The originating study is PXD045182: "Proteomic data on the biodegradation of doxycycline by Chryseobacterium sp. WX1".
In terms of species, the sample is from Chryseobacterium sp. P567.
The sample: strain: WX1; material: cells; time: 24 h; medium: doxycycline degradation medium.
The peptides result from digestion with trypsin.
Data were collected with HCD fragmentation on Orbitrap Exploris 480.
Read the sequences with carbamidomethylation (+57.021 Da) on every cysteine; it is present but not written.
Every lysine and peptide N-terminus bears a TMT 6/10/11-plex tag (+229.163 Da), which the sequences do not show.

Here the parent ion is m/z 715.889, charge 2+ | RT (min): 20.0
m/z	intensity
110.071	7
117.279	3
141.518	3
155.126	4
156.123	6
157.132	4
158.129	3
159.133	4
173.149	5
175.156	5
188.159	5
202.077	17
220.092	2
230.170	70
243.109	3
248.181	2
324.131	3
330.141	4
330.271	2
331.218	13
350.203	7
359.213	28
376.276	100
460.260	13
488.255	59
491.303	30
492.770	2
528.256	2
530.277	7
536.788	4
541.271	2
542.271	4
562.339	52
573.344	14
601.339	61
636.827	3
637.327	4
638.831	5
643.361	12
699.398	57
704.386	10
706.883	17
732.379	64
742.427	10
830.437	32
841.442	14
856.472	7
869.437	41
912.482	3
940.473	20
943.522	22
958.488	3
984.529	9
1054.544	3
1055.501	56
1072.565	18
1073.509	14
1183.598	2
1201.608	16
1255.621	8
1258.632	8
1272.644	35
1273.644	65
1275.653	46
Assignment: EELMHADK - 99%
Modified residues: only the fixed ones | Chemical formula: C56[13C]8H105N13[15N]2O19S | Intensity explained: 71% | Bonds covered: 7 of 7 | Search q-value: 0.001 | Order not shown by the fragments: none
Annotation: y1 at 376.276, cleaved tag at 230.170, b4 at 732.379, b3 at 601.339, b2 at 488.255, y4 at 699.398, b7 at 1055.501, y3 at 562.339, b5 at 869.437, y5 at 830.437, y2 at 491.303, b1 at 359.213, y6 at 943.522, b6 at 940.473, y7 at 1072.565, precursor-H2O++ at 706.883, a3 at 573.344, a5 at 841.442, a1 at 331.218, a2 at 460.260, a4 at 704.386, y4++ at 350.203, H immonium at 110.071, y7++ at 536.788, a6 at 912.482, internal-HAD at 324.131, b7++ at 528.256